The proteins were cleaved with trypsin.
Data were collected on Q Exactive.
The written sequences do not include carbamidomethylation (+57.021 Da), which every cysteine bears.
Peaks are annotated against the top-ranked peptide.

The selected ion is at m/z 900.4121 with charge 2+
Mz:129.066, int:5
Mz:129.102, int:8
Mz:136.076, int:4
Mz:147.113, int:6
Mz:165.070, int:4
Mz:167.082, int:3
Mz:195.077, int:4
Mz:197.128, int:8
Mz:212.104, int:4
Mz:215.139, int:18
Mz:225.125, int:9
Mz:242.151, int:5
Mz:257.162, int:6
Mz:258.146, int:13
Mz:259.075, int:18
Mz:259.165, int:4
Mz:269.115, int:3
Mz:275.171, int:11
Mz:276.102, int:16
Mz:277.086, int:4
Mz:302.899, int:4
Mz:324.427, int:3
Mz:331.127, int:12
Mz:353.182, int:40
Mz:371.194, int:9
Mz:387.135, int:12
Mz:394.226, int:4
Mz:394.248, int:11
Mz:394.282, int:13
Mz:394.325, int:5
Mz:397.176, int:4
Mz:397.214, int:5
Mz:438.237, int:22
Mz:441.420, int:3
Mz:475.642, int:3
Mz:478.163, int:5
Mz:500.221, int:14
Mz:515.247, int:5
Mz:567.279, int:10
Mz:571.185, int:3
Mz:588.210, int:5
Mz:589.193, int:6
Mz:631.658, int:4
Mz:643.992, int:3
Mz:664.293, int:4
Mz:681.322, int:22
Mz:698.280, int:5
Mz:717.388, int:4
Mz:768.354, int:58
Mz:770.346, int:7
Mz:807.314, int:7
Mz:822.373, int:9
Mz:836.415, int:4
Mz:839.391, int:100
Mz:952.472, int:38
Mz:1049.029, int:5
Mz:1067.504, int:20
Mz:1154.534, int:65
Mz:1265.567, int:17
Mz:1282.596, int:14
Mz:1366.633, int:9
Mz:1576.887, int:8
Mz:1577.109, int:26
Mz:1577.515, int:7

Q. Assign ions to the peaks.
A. 839.391 -> y7, 1154.534 -> y10, 768.354 -> y6, 353.182 -> b3-H2O, 952.472 -> y8, 681.322 -> y5, 438.237 -> y3, 1067.504 -> y9, 215.139 -> a2, 1265.567 -> y11-NH3, 276.102 -> internal-QM(+15.99), 1282.596 -> y11, 500.221 -> b4-H2O, 258.146 -> y2-NH3, 331.127 -> internal-QSD, 275.171 -> y2, 567.279 -> y4, 371.194 -> b3, 225.125 -> b2-H2O, 822.373 -> y7-NH3, 129.102 -> y1-H2O, 770.346 -> y13-H2O++, 257.162 -> y2-H2O, 147.113 -> y1, 478.163 -> internal-M(+15.99)QSD, 242.151 -> internal-IQ, 136.076 -> Imm-Y, 664.293 -> y5-NH3

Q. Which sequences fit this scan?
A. EIQM(+15.99)QSDIASNEYQK (prob. 99%)

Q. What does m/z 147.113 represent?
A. At m/z 147.113: y1, corresponding to the last residue (K), charge 1+.

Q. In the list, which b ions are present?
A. b3.

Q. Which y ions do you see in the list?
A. y1, y2, y3, y4, y5, y6, y7, y8, y9, y10 and y11.

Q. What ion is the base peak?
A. For m/z 839.391, the assignment is y7: the last 7 residues (ASNEYQK), charge 1+.